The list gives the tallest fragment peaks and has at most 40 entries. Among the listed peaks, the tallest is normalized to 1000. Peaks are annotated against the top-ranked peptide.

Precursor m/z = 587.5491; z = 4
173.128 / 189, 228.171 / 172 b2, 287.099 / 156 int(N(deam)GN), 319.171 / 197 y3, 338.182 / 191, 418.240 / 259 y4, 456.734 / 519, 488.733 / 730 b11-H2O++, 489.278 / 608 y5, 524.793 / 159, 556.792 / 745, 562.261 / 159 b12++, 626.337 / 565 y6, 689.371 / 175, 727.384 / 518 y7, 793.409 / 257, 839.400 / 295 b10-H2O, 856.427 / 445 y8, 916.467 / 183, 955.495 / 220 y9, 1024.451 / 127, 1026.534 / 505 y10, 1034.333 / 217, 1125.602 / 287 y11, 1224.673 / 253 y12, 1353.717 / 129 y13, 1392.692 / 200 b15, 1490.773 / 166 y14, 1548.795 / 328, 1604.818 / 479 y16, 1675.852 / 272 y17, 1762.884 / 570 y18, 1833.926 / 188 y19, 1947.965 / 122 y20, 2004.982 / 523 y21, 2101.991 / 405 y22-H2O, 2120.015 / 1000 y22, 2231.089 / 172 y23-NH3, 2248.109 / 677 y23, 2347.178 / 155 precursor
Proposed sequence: VKN(deam)GNASAGGHEVVAVETHAVSGR
Match probability: 75%
Alternatives: VKNGN(deam)ASAGGHEVVAVETHAVSGR - 15%
Organism: Nitrososphaera viennensis

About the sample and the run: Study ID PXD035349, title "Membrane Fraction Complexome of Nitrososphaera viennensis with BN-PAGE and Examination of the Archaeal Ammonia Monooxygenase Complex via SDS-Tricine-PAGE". Sample source (organism): Nitrososphaera viennensis EN76. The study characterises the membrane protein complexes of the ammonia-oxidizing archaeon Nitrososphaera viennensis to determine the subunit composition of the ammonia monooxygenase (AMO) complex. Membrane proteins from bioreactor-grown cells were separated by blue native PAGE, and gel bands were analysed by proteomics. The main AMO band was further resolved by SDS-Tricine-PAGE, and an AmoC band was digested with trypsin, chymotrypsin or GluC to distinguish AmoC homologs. Experimental condition: strain: EN76; material: membrane fraction; medium: freshwater medium with ammonium chloride and pyruvate; setting: continuous bioreactor culture; extract: n-dodecyl-beta-D-maltoside solubilised membrane proteins, gel bands. For digestion, trypsin was used. MS instrument: Q Exactive HF. Fragment m/z values are singly charged equivalents where a charge could be assigned, and as recorded otherwise.